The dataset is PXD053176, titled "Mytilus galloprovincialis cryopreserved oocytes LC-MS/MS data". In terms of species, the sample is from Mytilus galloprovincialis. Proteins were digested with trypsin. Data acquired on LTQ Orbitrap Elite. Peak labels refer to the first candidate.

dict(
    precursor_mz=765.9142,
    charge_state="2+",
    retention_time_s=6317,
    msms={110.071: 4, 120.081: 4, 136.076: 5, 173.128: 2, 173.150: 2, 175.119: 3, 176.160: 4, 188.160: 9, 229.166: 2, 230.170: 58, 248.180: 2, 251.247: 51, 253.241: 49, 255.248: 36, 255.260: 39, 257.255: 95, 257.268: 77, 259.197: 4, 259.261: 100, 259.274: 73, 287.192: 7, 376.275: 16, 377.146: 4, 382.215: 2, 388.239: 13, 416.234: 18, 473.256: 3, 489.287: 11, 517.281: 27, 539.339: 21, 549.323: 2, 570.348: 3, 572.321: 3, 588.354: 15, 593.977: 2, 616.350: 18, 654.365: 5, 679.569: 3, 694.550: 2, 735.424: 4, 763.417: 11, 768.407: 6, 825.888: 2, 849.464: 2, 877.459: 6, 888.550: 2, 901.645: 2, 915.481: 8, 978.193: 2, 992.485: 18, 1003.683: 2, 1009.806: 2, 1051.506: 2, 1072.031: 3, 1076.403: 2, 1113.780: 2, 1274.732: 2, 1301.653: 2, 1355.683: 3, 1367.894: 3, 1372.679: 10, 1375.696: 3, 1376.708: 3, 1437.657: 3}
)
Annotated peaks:
- 376.275: y1+ +K[+229.1629]
- 539.339: y2+ +Y
- 654.365: y3+ +D
- 768.407: y4+ +N
- 915.481: y5+ +F
- 287.192: b1+ +[+229.1629]-G
- 416.234: b2+ +E
- 517.281: b3+ +T
- 616.350: b4+ +V
- 763.417: b5+ +F
- 877.459: b6+ +N
- 992.485: b7+ +D
- 259.197: a1+
- 388.239: a2+
- 489.287: a3+
- 588.354: a4+
- 735.424: a5+
- 849.464: a6+
- 377.146: int FND
- 120.081: imm. F
- 136.076: imm. Y
- 230.170: cleaved tag
Best match: [+229.1629]-GETVFNDYK[+229.1629], probability 99%
Chemical formula: C64[13C]8H109N13[15N]2O21 | Monoisotopic mass: 1529.8132 Da | Error: +0.5 ppm | Intensity explained: 31% | Protein match: Uncharacterized protein (MGAL_10B007857, A0A8B6DKJ4) | Location: 81-89 | Order not fixed by the main ion series: none